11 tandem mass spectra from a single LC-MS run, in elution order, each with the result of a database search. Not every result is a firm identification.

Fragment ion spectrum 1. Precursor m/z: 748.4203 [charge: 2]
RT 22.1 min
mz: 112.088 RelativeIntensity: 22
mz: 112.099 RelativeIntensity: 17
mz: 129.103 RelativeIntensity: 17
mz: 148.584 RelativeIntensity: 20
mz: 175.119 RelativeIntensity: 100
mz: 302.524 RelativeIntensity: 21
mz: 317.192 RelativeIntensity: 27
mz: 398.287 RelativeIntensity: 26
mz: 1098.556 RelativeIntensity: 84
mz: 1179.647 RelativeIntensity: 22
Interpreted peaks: 112.088 = imm. R-NH3, 175.119 = y1, 317.192 = y3, 398.287 = b3, 1098.556 = y11, 1179.647 = b11
Sequence: KLRPGEQVAAEAAR
Estimated confidence: low

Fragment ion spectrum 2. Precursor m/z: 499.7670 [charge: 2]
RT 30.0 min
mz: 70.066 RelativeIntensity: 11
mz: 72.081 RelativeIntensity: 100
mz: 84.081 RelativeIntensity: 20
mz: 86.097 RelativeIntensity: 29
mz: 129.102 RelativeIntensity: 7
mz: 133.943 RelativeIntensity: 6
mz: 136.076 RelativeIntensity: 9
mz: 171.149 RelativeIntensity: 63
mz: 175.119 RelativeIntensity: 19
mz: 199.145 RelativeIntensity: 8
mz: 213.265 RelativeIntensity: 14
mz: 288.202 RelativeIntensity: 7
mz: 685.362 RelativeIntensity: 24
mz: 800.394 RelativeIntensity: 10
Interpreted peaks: 70.066 = imm. P, 72.081 = imm. V, 86.097 = imm. L/I, 171.149 = a2, 175.119 = y1, 199.145 = b2, 288.202 = y2, 685.362 = y7, 800.394 = y8
Sequence: VVDGPGGEIR
Estimated confidence: fairly high
Formula: C42H71N13O15 | Backbone bonds with an ion: 4 of 9

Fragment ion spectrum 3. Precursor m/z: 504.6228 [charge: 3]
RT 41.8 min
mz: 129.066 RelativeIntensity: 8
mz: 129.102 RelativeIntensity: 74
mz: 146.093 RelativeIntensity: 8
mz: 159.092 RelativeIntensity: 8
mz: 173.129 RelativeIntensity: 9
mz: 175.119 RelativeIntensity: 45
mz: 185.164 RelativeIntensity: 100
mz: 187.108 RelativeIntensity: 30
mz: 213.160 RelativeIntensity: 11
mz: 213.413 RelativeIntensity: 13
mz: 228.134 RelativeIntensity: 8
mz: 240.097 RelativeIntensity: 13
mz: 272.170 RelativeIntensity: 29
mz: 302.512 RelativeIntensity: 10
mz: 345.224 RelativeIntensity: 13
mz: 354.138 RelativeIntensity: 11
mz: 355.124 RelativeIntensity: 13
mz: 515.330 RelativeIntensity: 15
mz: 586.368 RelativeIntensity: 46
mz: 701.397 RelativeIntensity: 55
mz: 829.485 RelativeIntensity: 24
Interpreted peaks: 129.066 = AG internal, 175.119 = y1, 185.164 = a2, 213.160 = b2, 228.134 = VQ internal, 345.224 = y3, 515.330 = y5, 586.368 = y6, 701.397 = y7, 829.485 = y8
Sequence: LVQQDVKDAGIAVR
Estimated confidence: high
Formula: C65H114N20O21 | Backbone bonds with an ion: 7 of 13

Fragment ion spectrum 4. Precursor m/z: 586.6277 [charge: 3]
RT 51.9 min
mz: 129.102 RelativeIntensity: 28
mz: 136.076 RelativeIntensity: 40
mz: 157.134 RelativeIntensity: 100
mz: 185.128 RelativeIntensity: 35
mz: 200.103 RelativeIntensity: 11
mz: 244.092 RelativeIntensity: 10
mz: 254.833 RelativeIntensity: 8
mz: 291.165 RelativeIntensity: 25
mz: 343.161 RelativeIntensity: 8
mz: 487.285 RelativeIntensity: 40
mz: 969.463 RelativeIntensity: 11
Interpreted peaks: 129.102 = y1-H2O, 136.076 = imm. Y, 157.134 = a2, 185.128 = b2, 244.092 = QD internal, 291.165 = y3, 343.161 = VQD internal, 487.285 = y5, 969.463 = y9
Sequence: AIVQDYVDTHEPVGSK
Estimated confidence: fairly high
Formula: C77H120N20O27 | Backbone bonds with an ion: 4 of 15

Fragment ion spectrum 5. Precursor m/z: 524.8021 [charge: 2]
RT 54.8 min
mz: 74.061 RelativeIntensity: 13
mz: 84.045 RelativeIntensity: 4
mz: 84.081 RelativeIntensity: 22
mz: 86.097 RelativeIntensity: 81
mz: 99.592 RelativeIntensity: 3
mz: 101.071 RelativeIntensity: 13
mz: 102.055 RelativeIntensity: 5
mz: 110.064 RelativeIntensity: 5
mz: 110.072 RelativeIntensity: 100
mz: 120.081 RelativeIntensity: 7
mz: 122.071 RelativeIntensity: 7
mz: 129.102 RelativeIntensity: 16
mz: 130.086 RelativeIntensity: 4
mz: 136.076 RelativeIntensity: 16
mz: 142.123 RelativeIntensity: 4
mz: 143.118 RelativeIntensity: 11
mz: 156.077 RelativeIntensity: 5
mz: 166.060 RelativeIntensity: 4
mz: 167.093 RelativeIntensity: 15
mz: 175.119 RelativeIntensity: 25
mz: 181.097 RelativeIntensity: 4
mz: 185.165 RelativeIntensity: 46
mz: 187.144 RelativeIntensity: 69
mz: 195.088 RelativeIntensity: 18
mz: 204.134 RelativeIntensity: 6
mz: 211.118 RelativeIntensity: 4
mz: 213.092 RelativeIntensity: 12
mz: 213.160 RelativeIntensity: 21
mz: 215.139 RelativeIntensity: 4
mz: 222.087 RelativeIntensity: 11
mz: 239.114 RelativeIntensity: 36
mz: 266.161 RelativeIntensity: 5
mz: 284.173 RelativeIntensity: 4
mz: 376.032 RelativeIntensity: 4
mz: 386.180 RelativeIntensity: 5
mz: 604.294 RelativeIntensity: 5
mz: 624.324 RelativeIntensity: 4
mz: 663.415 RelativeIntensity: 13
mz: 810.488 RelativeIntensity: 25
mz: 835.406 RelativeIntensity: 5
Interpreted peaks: 74.061 = a1, 86.097 = imm. L/I, 110.072 = imm. H, 120.081 = imm. F, 136.076 = imm. Y, 175.119 = y1, 185.165 = LV-CO internal, 211.118 = a2, 213.160 = LV internal, 239.114 = b2, 386.180 = b3, 663.415 = y5, 810.488 = y6
Sequence: THFIYLVR
Estimated confidence: fairly high
Formula: C51H77N13O11 | Backbone bonds with an ion: 3 of 7

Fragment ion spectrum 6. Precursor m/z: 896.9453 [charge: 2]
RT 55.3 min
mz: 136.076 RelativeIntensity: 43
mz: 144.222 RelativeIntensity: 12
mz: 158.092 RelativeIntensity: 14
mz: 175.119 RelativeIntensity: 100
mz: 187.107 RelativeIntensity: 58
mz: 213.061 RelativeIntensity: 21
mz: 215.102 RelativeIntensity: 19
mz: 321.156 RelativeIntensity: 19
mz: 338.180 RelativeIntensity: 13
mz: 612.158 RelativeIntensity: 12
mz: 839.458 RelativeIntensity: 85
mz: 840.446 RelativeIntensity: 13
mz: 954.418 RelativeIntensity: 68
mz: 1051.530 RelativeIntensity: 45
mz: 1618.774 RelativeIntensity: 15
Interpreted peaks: 136.076 = imm. Y, 158.092 = y1-NH3, 175.119 = y1, 187.107 = a2, 215.102 = b2, 321.156 = y2-NH3, 338.180 = y2, 839.458 = y7, 954.418 = b8, 1051.530 = y9, 1618.774 = b14
Sequence: DVQQDRPDSTLSLYR
Estimated confidence: fairly high
Formula: C75H121N23O28 | Backbone bonds with an ion: 5 of 14

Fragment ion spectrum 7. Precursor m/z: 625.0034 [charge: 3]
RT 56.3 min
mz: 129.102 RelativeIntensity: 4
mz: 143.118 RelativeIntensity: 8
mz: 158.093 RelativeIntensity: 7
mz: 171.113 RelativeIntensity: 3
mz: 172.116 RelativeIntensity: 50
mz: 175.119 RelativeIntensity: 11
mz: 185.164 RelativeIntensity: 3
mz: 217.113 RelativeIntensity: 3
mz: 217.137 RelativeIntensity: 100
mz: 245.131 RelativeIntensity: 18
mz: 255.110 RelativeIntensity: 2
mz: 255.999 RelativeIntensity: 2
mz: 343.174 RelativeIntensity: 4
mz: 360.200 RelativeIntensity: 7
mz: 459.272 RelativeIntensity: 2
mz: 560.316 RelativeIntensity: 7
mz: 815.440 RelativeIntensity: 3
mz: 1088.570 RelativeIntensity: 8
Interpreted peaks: 143.118 = GL-CO internal, 158.093 = y1-NH3, 171.113 = GL internal, 175.119 = y1, 217.137 = a2, 245.131 = b2, 343.174 = y4-NH3, 360.200 = y4, 459.272 = y5, 560.316 = y6, 1088.570 = y12
Sequence: MIVGLDRPTSGSVTVGGAR
Estimated confidence: fairly high
Formula: C78H137N25O26S | Backbone bonds with an ion: 6 of 18

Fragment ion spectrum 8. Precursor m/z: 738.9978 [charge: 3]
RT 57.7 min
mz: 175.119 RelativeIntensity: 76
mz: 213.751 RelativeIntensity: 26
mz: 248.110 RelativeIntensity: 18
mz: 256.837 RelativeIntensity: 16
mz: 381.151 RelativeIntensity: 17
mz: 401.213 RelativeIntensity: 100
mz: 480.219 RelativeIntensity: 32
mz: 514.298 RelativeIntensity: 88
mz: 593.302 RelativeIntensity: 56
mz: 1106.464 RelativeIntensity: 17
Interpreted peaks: 175.119 = y1, 248.110 = b3-H2O, 381.151 = b4, 401.213 = y3, 480.219 = b5, 514.298 = y4, 593.302 = b6
Sequence: HGADVLC(+57.02)VQEC(+57.02)DTTDIPER
Estimated confidence: fairly high
Formula: C89H143N27O35S2 | Backbone bonds with an ion: 6 of 18

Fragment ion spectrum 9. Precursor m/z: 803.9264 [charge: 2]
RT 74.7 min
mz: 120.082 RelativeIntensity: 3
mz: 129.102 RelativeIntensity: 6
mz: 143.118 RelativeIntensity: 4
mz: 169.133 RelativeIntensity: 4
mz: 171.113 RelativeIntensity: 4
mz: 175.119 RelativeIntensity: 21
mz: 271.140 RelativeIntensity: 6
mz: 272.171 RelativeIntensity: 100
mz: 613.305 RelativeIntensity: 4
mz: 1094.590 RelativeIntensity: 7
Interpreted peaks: 143.118 = GL-CO internal, 171.113 = GL internal, 175.119 = y1, 271.140 = b4, 272.171 = y2, 1094.590 = y10
Sequence: GGVGLEPVALTPEDPR
Estimated confidence: fairly high
Formula: C70H115N19O24 | Backbone bonds with an ion: 4 of 15

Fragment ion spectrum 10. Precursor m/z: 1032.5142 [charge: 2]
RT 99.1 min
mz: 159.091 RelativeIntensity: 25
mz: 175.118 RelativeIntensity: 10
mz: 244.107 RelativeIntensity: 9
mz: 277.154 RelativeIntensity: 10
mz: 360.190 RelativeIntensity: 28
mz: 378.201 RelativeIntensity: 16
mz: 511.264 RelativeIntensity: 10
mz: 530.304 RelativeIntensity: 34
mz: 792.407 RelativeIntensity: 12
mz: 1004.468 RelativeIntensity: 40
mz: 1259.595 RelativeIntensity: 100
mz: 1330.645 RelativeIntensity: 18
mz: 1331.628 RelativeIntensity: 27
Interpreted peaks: 159.091 = imm. W, 175.118 = y1, 244.107 = GW internal, 277.154 = b2, 360.190 = b3-H2O, 378.201 = b3, 530.304 = y4, 792.407 = y6, 1004.468 = y8, 1259.595 = y11, 1330.645 = y12
Sequence: LYTLGWAPGTPDFDQVQR
Estimated confidence: fairly high
Formula: C95H138N24O28 | Backbone bonds with an ion: 8 of 17

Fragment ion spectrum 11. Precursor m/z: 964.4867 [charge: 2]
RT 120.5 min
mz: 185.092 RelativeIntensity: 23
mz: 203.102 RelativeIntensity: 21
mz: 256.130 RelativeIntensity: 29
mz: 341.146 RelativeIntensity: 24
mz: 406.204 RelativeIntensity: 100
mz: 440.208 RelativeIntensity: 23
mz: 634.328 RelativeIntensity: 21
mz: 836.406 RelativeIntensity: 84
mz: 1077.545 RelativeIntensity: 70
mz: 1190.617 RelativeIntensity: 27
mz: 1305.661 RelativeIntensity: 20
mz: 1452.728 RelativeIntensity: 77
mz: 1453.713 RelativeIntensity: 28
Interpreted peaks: 185.092 = b2-H2O, 203.102 = b2, 406.204 = y4, 836.406 = y8, 1077.545 = y10, 1190.617 = y11, 1305.661 = y12, 1452.728 = y13
Sequence: TTSSVFDLLQTTLDSGSR
Estimated confidence: fairly high
Formula: C81H134N22O32 | Backbone bonds with an ion: 7 of 17

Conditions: Species sampled: Microbacterium sp. LEw-1055. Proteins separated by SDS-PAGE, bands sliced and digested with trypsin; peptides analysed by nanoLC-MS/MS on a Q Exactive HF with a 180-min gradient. Sample details: strain: Viu22. Digestion was done with trypsin. Source instrument: Q Exactive HF.